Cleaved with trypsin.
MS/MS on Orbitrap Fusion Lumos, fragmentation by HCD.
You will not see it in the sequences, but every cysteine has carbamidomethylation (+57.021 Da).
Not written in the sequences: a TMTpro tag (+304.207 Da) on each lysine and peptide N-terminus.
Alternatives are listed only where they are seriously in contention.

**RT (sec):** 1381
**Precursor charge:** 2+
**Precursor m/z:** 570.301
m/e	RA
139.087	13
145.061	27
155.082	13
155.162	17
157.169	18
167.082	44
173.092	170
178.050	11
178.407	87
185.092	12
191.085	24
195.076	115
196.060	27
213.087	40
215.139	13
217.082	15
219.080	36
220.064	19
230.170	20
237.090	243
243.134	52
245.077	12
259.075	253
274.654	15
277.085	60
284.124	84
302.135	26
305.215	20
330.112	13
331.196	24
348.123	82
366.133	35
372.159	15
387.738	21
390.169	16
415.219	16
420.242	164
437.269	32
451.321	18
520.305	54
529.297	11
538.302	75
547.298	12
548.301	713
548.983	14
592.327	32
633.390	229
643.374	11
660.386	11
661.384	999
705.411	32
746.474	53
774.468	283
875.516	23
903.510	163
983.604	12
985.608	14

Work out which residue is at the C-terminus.
A, alanine.

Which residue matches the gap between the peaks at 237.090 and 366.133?
Here the gap is 129.043, a match for glutamate (E) with its residue mass of 129.043.

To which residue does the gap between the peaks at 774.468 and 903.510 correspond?
That is a gap of 129.042, so it matches glutamate (E) (residue mass 129.043).

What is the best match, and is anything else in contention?
DQIIEM[+15.9949]A (0.98)

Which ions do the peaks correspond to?
- 173.09: y2-64
- 215.14: int(IE-28)
- 219.08: y2-18
- 237.09: y2
- 243.13: int(IE)
- 259.08: int(EM[+15.9949]-18)
- 277.09: int(EM[+15.9949])
- 302.14: y3-64
- 305.22: whole tag
- 348.12: y3-18
- 366.13: y3
- 372.16: int(IEM[+15.9949]-18)
- 390.17: int(IEM[+15.9949])
- 415.22: y4-64
- 420.24: b1
- 520.31: a2
- 538.30: p-64^2+
- 548.30: b2
- 633.39: a3
- 643.37: b3-18
- 661.38: b3
- 746.47: a4
- 774.47: b4
- 875.52: a5
- 903.51: b5

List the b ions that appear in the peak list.
b1, b2, b3, b4 and b5.